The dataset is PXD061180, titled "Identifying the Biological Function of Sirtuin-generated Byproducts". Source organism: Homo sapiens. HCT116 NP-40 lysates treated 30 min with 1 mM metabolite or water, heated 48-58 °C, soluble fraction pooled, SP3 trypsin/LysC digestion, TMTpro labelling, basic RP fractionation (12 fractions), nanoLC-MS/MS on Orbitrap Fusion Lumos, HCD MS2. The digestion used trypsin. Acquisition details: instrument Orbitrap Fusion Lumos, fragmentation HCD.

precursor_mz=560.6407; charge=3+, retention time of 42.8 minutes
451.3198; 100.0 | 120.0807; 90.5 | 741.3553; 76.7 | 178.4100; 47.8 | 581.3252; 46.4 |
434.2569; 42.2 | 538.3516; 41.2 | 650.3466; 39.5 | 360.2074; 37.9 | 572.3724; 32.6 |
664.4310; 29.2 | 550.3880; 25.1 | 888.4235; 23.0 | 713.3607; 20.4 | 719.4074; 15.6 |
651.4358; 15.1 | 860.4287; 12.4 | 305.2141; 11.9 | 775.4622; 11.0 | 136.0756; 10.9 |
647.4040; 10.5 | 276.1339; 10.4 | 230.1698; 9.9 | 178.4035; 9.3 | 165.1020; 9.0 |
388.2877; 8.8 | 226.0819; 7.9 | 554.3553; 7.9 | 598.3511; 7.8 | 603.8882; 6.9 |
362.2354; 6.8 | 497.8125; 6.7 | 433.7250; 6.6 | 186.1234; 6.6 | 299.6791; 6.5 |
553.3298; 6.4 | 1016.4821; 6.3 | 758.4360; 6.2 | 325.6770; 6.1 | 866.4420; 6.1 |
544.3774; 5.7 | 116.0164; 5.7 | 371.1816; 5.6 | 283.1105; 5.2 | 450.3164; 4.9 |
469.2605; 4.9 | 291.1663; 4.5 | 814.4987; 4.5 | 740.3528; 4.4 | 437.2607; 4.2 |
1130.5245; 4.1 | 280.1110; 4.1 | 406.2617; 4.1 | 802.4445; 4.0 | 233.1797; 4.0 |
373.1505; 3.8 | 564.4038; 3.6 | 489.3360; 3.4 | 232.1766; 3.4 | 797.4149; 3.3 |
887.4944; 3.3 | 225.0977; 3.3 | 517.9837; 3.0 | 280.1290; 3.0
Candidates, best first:
1. (+304.21)-EFC(+57.02)FQNVK(+304.21) (99%)
Modifications: a TMTpro tag on the N-terminus, carbamidomethylation on C3 and a TMTpro tag on K8 | Calculated monoisotopic mass: 1678.8998 Da | Precursor error: +0.3 ppm | Matched intensity: 54% | Backbone bonds with an ion: 7 of 7 | Protein: Type II inositol 1,4,5-trisphosphate 5-phosphatase (INPP5B, P32019) | Position in protein: 676-683 | Taxon: Homo sapiens
Assigned peaks: 451.32 (y1), 550.39 (y2), 664.43 (y3), 434.26 (b1), 581.33 (b2), 741.36 (b3), 888.42 (b4), 1016.48 (b5), 1130.52 (b6), 647.40 (y3-NH3), 775.46 (y4-NH3), 406.26 (a1), 553.33 (a2), 713.36 (a3), 860.43 (a4), 276.13 (internal-FQ), 120.08 (immonium F), 305.21 (tag ion)